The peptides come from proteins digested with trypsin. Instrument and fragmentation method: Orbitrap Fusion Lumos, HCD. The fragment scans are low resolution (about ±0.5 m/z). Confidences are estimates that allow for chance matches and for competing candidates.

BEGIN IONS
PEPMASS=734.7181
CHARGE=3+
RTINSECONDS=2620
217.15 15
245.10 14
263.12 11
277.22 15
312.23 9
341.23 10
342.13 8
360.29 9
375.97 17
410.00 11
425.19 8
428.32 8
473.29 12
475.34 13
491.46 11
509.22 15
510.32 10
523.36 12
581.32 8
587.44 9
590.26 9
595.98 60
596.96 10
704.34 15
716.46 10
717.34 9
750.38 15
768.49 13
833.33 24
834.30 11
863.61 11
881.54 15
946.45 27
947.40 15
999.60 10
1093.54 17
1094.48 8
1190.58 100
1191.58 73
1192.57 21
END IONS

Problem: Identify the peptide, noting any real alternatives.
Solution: QIVSVATSLIPFLENDDANR (0.99)

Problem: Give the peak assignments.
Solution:
m/z 341.23: b3
m/z 360.29: y3
m/z 428.32: b4
m/z 475.34: y4
m/z 581.32: b6-NH3
m/z 590.26: y5
m/z 595.98: y10++
m/z 704.34: y6
m/z 750.38: b14++
m/z 768.49: b8-H2O
m/z 833.33: y7
m/z 834.30: y7 M+1
m/z 881.54: b9-H2O
m/z 946.45: y8
m/z 947.40: y8 M+1
m/z 1093.54: y9
m/z 1094.48: y9 M+1
m/z 1190.58: y10
m/z 1191.58: y10 M+1

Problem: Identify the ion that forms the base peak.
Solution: m/z 1190.58, ion y10, the last 10 residues (PFLENDDANR), charge 1+.